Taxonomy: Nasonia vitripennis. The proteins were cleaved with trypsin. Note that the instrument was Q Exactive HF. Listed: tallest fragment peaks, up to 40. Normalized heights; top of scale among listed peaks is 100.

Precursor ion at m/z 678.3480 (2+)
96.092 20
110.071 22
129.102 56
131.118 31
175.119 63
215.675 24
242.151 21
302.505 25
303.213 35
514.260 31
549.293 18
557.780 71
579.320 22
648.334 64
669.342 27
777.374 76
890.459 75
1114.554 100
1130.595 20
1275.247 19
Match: LQSHIESEEKR [secure]
Modifications: none | Formula: C56H94N18O21 | Mass error: -1.9 ppm | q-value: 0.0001 | Neutral mass: 1354.681 Da
Fragment annotation:
  110.071 imm. H
  175.119 y1
  242.151 b2
  303.213 y2
  514.260 y8 2+
  557.780 y9 2+
  579.320 b5
  648.334 y5
  669.342 precursor-H2O 2+
  777.374 y6
  890.459 y7
  1114.554 y9